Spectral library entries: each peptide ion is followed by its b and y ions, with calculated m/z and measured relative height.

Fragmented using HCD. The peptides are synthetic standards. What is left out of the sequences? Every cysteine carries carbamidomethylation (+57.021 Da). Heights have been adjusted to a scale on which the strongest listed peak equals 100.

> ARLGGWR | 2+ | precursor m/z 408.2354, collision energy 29
175.119 73 y1
228.146 19 b2
294.666 2 y5 2+
321.180 4 b6 2+
341.230 5 b3
361.198 4 y2
372.717 9 y6 2+
398.251 6 b4
418.220 7 y3
455.272 25 b5
475.241 61 y4
588.325 100 y5
641.352 43 b6

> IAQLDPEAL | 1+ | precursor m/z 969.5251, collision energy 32
132.102 3 y1
185.128 12 b2
203.139 3 y2
313.187 66 b3
332.182 3 y3
426.271 7 b4
429.234 100 y4
541.298 25 b5
544.261 10 y5
767.393 8 b7
838.430 15 b8

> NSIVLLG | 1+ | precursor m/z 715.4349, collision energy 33
189.123 8 y2
202.082 23 b2
302.207 2 y3
315.166 100 b3
401.276 1 y4
414.235 65 b4
527.319 14 b5
640.403 2 b6

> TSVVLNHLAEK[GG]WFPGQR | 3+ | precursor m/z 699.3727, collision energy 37
175.119 26 y1
189.087 26 b2
229.130 6 y4 2+
288.155 14 b3
360.199 9 y3
387.224 2 b4
457.252 100 y4
604.320 44 y5
741.884 11 y11 2+
751.410 7 b7
790.399 38 y6
798.905 4 y12 2+
820.433 2 b13 2+
855.447 4 y13 2+
864.494 3 b8
935.531 3 b9
954.516 6 y15 2+
1032.537 13 y7
1064.573 4 b10
1161.580 11 y8
1232.617 34 y9
1345.701 13 y10
1596.803 3 y12

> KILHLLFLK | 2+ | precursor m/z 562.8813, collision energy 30
147.113 53 y1
242.186 19 b2
260.197 26 y2
355.270 11 b3
359.752 5 b6 2+
385.750 11 y6 2+
407.265 15 y3
433.287 14 b7 2+
442.292 23 y7 2+
489.829 7 b8 2+
492.329 10 b4
498.834 12 y8 2+
520.349 19 y4
605.413 12 b5
633.433 27 y5
718.497 14 b6
770.492 49 y6
865.566 30 b7
883.576 100 y7
978.650 33 b8
996.660 38 y8

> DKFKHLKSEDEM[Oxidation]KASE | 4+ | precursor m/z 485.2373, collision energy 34
148.060 100 y1
235.092 50 y2
244.129 23 b2
328.679 7 b5 2+
385.221 11 b6 2+
391.198 21 b3
410.216 22 b10 3+
434.225 39 y4
449.269 17 b7 2+
453.230 25 b11 3+
473.886 9 y12 3+
519.293 23 b4
544.940 8 b13 3+
557.306 36 b9 2+
565.607 9 y14 3+
568.619 12 b14 3+
581.260 26 y5
597.630 10 b15 3+
614.820 43 b10 2+
679.341 39 b11 2+
710.325 19 y12 2+
752.859 19 b12 2+
769.436 20 b6

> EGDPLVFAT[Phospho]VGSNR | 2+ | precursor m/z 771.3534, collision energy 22
175.119 12 y1
289.162 16 y2
433.215 32 y4
512.235 19 b5
532.284 7 y5
611.304 79 b6
620.808 67 y11 2+
678.321 9 y12 2+
713.298 13 y6
758.372 17 b7
784.335 27 y7
829.409 12 b8
931.403 100 y8
1030.472 29 y9

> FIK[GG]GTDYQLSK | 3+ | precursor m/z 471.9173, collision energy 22
147.113 6 y1
234.145 14 y2
238.147 2 y4 2+
252.152 4 b3 2+
261.160 19 b2
280.663 1 b4 2+
319.679 12 y5 2+
331.187 3 b5 2+
347.229 24 y3
377.193 4 y6 2+
388.701 9 b6 2+
427.716 4 y7 2+
456.227 15 y8 2+
470.232 4 b7 2+
475.287 27 y4
503.298 5 b3
534.261 6 b8 2+
560.319 2 b4
577.296 100 y9 2+
590.803 2 b9 2+
633.838 14 y10 2+
638.351 24 y5
661.367 3 b5
753.378 18 y6
776.394 11 b6
854.425 3 y7
911.447 7 y8
939.457 3 b7
1067.516 2 b8

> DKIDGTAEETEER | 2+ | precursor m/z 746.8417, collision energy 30
175.119 8 y1
244.129 44 b2
304.162 14 y2
357.213 32 b3
433.204 1 y3
472.240 19 b4
529.262 4 b5
534.252 9 y4
625.281 2 y11 2+
630.309 5 b6
663.294 10 y5
689.328 19 y12 2+
701.346 5 b7
792.337 14 y6
830.389 2 b8
863.374 28 y7
959.432 2 b9
964.422 14 y8
1021.443 61 y9
1060.479 1 b10
1136.470 100 y10
1189.522 3 b11
1249.554 53 y11

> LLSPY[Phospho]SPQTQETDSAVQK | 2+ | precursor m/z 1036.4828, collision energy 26
227.175 2 b2
275.171 3 y2
374.240 2 y3
445.277 2 y4
532.309 4 y5
654.290 2 b5
709.842 2 y13 2+
741.322 2 b6
748.384 3 y7
877.426 4 y8
879.883 100 y15 2+
923.399 54 y16 2+
966.433 1 b8
979.941 2 y17 2+
1005.485 4 y9
1106.532 5 y10
1331.644 13 y12
1418.676 6 y13
1758.758 2 y15

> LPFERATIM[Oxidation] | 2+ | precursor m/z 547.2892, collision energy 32
166.053 59 y1
211.144 11 b2
279.137 14 y2
358.213 1 b3
380.185 1 y3
408.224 8 b7 2+
442.221 2 y7 2+
490.747 100 y8 2+
607.323 8 y5
643.356 1 b5
714.393 1 b6
736.366 33 y6
815.441 34 b7
883.434 75 y7
928.525 9 b8
980.487 30 y8

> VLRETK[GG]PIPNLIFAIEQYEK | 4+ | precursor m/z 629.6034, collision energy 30
147.113 8 y1
213.160 3 b2
276.155 3 y2
369.261 4 b3
405.206 6 y6 2+
421.248 8 b6 2+
421.579 2 b10 3+
439.219 9 y3
459.273 3 b11 3+
469.775 2 b7 2+
498.303 4 b4
514.258 7 y8 2+
526.317 13 b8 2+
567.277 15 y4
599.351 7 b5
631.864 53 b10 2+
688.406 100 b11 2+
696.320 43 y5
732.890 8 y12 2+
744.948 31 b12 2+
809.404 43 y6
818.483 13 b13 2+
841.489 12 b6
854.001 14 b14 2+
880.441 43 y7
910.543 2 b15 2+
1027.510 80 y8
1051.626 18 b8
1140.594 7 y9

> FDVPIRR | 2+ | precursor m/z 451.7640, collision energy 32
175.119 26 y1
263.103 18 b2
271.182 28 y4 2+
320.716 100 y5 2+
331.220 1 y2
362.171 1 b3
378.230 3 y6 2+
444.304 2 y3
541.357 18 y4
640.425 2 y5
728.409 3 b6
755.452 2 y6